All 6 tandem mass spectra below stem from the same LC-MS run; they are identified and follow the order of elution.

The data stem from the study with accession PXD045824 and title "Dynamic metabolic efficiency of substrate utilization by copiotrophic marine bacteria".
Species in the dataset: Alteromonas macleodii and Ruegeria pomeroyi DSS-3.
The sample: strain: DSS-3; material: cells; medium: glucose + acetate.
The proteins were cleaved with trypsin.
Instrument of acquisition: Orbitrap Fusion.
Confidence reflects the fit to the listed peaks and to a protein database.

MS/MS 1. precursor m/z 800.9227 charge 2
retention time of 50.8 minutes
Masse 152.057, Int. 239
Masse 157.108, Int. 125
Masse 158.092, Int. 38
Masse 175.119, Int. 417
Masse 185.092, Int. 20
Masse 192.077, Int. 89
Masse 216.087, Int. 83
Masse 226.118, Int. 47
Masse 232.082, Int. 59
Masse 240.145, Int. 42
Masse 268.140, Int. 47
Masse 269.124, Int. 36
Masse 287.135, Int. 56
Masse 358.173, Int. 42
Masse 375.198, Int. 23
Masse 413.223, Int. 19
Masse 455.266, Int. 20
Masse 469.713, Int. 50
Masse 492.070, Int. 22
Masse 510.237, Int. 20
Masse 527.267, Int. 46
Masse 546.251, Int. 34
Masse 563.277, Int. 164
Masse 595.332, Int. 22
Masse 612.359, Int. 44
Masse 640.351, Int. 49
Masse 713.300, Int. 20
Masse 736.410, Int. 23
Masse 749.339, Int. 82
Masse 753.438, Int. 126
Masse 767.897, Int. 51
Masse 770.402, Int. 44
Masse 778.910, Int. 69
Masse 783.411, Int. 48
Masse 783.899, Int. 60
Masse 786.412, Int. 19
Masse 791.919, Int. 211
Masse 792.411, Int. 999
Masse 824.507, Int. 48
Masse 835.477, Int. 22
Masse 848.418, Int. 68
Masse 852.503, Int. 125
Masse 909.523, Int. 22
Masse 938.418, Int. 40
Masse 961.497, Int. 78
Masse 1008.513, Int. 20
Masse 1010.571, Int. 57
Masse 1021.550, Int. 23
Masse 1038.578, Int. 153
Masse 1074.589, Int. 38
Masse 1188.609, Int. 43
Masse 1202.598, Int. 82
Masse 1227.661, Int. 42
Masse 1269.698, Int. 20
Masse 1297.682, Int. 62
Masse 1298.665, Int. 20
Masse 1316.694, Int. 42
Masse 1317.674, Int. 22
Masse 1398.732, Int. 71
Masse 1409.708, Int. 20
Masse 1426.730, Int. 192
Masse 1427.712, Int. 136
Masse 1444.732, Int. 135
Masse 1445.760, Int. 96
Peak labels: 175.119 = y1, 375.198 = y3, 563.277 = y5, 749.339 = y7, 848.418 = y8, 961.497 = y9, 1074.589 = y10, 1188.609 = y11, 1316.694 = y12, 1444.732 = y13, 413.223 = b3, 527.267 = b4, 640.351 = b5, 753.438 = b6, 852.503 = b7, 909.523 = b8, 455.266 = b8++, 1038.578 = b9, 1297.682 = b12, 1426.730 = b13, 157.108 = y1-H2O, 158.092 = y1-NH3, 287.135 = y2-NH3, 358.173 = y3-NH3, 546.251 = y5-NH3, 1298.665 = y12-H2O, 1427.712 = y13-NH3, 268.140 = b2-NH3, 510.237 = b4-NH3, 736.410 = b6-NH3, 835.477 = b7-NH3, 1021.550 = b9-NH3, 1409.708 = b13-NH3, 612.359 = a5, 824.507 = a7, 1010.571 = a9, 1398.732 = a13, 791.919 = precursor-H2O++, 792.411 = precursor-NH3++
Best hit: RQQNLLVGESTAER, 0.99
Calculated monoisotopic mass: 1599.8329 Da | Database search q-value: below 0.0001 | Protein's organism: Ruegeria pomeroyi | Observed mass: 1599.831 Da | Order not shown by the fragments: S10-T11

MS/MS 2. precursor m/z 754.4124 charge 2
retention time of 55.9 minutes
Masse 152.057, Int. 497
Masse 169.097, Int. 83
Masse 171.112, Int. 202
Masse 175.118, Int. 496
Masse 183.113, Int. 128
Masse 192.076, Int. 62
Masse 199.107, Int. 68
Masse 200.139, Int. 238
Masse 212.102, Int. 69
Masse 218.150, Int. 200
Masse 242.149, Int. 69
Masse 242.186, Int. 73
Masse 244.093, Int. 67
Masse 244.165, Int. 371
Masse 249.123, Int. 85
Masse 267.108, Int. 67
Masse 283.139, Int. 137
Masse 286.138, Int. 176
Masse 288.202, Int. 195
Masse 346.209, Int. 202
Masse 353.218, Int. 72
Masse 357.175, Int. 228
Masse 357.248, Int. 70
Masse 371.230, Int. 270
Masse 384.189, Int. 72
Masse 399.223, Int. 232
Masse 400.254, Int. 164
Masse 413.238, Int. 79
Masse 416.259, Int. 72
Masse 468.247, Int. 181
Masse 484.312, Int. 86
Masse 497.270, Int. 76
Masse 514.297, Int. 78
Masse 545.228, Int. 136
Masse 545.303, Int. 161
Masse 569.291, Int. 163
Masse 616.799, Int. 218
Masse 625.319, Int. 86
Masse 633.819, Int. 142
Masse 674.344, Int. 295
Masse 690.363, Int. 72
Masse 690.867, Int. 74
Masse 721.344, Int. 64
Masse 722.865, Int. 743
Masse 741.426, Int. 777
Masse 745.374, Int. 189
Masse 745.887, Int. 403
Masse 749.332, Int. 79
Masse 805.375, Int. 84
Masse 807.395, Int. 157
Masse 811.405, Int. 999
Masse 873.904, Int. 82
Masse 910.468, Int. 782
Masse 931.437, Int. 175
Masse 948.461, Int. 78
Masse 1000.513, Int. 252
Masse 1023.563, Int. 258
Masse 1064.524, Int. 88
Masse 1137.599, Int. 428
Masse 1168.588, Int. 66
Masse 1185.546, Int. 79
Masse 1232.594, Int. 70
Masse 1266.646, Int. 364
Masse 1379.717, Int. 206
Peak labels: 175.118 = y1, 288.202 = y2, 416.259 = y3, 545.303 = y4, 674.344 = y5, 811.405 = y6, 910.468 = y7, 1023.563 = y8, 1137.599 = y9, 1266.646 = y10, 633.819 = y10++, 1379.717 = y11, 690.363 = y11++, 242.186 = b2, 371.230 = b3, 625.319 = y10-NH3++, 353.218 = b3-H2O, 468.247 = b4-NH3, 745.887 = precursor-NH3++, 242.149 = internal-QI, 244.093 = internal-EN, 267.108 = internal-HE, 357.175 = internal-LEN, 690.867 = y11++ M+1
Best hit: KLENIVHEEQIR, 0.99
Calculated monoisotopic mass: 1506.8154 Da | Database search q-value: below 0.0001 | Protein's organism: Ruegeria pomeroyi | Observed mass: 1506.810 Da | Order not shown by the fragments: none

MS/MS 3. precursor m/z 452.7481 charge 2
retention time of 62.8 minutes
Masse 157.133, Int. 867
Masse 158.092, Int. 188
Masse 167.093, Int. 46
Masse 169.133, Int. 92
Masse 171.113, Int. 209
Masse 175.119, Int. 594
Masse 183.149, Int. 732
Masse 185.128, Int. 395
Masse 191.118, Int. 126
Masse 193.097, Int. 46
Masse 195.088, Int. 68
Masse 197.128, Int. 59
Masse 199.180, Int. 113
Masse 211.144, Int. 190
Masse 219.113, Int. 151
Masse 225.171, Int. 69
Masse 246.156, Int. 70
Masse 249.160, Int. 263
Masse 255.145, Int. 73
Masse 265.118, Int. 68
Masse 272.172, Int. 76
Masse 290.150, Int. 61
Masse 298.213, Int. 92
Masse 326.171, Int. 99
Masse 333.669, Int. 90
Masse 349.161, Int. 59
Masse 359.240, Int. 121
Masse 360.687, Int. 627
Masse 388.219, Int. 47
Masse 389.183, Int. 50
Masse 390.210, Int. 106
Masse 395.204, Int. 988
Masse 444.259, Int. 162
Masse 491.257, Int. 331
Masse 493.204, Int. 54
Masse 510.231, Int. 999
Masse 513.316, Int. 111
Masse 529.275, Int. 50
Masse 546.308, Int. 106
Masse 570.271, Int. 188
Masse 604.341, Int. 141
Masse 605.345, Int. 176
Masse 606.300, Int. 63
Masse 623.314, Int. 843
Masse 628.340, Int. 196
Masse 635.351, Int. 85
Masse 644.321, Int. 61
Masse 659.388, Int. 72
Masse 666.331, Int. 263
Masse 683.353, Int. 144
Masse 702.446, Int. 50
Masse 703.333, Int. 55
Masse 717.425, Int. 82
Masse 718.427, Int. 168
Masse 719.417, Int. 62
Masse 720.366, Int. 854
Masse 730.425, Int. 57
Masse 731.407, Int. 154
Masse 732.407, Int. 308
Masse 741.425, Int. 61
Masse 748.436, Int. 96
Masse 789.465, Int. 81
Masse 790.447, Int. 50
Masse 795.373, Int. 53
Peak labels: 175.119 = y1, 395.204 = y3, 510.231 = y4, 623.314 = y5, 720.366 = y6, 360.687 = y6++, 185.128 = b2, 158.092 = y1-NH3, 493.204 = y4-NH3, 157.133 = a2, 183.149 = internal-IP-CO, 211.144 = internal-IP, 326.171 = internal-PLD
Best hit: AIPLDGYR, 0.99
Calculated monoisotopic mass: 903.4814 Da | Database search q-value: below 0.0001 | Protein's organism: Ruegeria pomeroyi | Observed mass: 903.482 Da | Order not shown by the fragments: A1-I2, G6-Y7
Another precursor seems to contribute: LALITGASR, 2+, precursor 451.28. Ions: 298.213 = b3, 390.210 = y4, 491.257 = y5, 604.341 = y6, 717.425 = y7

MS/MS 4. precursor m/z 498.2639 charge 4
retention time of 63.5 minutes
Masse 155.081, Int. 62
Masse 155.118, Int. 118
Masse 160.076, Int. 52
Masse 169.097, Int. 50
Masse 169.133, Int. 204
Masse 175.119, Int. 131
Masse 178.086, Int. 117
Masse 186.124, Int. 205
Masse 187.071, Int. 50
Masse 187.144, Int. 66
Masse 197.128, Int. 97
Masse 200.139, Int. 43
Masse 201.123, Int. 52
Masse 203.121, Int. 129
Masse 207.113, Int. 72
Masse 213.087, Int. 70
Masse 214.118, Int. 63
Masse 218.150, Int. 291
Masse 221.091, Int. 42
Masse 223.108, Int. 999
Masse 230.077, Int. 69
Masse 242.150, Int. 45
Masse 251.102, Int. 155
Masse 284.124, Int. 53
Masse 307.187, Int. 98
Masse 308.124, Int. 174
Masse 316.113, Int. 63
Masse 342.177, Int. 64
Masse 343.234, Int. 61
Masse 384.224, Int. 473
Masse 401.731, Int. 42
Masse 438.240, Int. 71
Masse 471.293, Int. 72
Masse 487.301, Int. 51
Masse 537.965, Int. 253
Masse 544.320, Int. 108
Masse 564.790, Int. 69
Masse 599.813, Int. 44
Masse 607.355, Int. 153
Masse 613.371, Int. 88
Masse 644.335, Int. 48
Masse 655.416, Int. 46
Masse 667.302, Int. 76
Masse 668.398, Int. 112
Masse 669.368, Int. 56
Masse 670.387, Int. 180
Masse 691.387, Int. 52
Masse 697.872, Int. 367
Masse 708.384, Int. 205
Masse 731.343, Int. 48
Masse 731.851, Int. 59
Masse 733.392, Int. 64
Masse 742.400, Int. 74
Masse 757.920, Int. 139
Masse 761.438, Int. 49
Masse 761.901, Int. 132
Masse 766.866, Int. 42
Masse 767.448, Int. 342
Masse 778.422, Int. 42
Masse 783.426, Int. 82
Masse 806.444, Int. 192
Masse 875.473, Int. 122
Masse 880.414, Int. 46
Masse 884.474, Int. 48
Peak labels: 218.150 = y2, 607.355 = y11++, 708.384 = y13++, 757.920 = y14++, 806.444 = y15++, 537.965 = y15+++, 251.102 = b2, 308.124 = b3, 200.139 = y2-H2O, 201.123 = y2-NH3, 223.108 = a2, 316.113 = internal-AED
Best hit: SYGAPVSDGRVVLRAEDAK, 0.90
Calculated monoisotopic mass: 1989.0280 Da | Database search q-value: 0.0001 | Protein's organism: Ruegeria pomeroyi | Observed mass: 1989.026 Da | Order not shown by the fragments: S1-Y2, S7-D8, G9-D17, A18-K19

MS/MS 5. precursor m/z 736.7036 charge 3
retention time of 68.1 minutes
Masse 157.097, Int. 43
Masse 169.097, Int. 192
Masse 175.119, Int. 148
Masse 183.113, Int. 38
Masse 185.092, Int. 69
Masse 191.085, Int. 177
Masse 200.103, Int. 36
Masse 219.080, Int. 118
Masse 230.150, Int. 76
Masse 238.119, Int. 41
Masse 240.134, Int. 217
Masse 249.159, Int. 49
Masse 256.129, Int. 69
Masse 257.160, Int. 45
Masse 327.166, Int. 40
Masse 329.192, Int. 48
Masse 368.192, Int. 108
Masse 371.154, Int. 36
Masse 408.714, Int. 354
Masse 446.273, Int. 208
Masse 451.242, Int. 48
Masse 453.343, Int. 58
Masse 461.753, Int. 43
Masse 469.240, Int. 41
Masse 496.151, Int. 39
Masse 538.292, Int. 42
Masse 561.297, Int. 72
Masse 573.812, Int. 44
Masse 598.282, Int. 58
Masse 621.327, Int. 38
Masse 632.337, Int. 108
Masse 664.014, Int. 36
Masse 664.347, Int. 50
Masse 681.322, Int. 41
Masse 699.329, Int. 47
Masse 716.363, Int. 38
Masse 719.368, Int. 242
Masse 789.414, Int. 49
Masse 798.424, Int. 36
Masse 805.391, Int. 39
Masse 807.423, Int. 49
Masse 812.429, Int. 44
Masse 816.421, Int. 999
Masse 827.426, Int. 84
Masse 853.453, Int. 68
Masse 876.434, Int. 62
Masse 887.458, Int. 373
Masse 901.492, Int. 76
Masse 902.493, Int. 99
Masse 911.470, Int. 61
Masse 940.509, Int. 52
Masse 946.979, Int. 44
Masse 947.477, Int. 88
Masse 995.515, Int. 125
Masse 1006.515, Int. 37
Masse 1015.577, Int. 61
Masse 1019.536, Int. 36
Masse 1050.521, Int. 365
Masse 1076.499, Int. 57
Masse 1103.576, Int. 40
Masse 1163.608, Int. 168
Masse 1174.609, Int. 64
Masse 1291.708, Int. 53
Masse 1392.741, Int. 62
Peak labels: 175.119 = y1, 446.273 = y4, 561.297 = y5, 632.337 = y6, 719.368 = y7, 816.421 = y8, 408.714 = y8++, 887.458 = y9, 1050.521 = y10, 1163.608 = y11, 1291.708 = y12, 1392.741 = y13, 911.470 = y17++, 995.515 = y19++, 664.014 = y19+++, 219.080 = b2, 191.085 = a2, 157.097 = internal-SP-CO, 169.097 = internal-PA, 185.092 = internal-SP, 200.103 = internal-AQ, 230.150 = internal-TK, 238.119 = internal-SPA-H2O, 240.134 = internal-PAA, 256.129 = internal-SPA, 327.166 = internal-SPAA, 368.192 = internal-PAAQ, 371.154 = internal-PSAD, 469.240 = internal-PAAQT, 598.282 = internal-PAAQTE, 664.347 = y19+++ M+1
Best hit: MSPAAQTETKLYAPSADTVAR, 0.99
Calculated monoisotopic mass: 2207.0892 Da | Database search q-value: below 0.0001 | Protein's organism: Ruegeria pomeroyi | Observed mass: 2207.089 Da | Order not shown by the fragments: M1-S2, P3-A4, A5-E8, T18-A20

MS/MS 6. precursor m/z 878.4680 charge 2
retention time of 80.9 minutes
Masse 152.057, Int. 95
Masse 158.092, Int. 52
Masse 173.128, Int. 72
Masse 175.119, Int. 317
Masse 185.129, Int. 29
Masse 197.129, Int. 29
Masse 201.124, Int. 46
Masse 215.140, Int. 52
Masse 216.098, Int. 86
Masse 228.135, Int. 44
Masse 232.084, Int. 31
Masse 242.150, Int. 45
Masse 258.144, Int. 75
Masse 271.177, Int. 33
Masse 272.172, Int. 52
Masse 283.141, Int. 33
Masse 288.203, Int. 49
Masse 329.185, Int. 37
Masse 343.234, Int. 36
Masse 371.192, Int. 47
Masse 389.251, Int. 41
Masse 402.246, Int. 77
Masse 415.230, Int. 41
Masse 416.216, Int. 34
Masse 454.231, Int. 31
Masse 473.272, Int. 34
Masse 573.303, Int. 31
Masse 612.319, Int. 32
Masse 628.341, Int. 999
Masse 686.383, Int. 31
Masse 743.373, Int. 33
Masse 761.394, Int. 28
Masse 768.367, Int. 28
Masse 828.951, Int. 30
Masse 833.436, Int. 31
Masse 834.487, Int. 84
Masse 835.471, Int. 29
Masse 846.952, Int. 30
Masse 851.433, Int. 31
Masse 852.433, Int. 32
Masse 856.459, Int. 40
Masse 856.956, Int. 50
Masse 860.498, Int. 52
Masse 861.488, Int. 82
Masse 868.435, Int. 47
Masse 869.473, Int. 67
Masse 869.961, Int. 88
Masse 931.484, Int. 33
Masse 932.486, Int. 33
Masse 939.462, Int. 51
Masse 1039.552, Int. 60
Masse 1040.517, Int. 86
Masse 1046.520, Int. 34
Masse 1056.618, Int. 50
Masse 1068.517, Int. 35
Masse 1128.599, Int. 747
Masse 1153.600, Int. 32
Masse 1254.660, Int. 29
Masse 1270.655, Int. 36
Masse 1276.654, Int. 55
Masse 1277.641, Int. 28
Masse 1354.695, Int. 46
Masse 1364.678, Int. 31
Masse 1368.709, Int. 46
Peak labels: 175.119 = y1, 288.203 = y2, 402.246 = y3, 628.341 = y5, 743.373 = y6, 201.124 = b2, 258.144 = b3, 1128.599 = b11, 1354.695 = b13, 158.092 = y1-NH3, 271.177 = y2-NH3, 939.462 = y8-NH3, 1040.517 = y9-NH3, 1153.600 = y10-NH3, 173.128 = a2, 869.473 = precursor-H2O++, 869.961 = precursor-NH3++, 197.129 = internal-TL-H2O, 215.140 = internal-TL, 216.098 = internal-NT, 228.135 = internal-IN, 454.231 = internal-PENL
Best hit: SLGINTLTGRDPENLR, 0.90
Calculated monoisotopic mass: 1754.9275 Da | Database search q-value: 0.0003 | Protein's organism: Ruegeria pomeroyi | Observed mass: 1754.921 Da | Order not shown by the fragments: S1-L2, I4-R10, P12-E13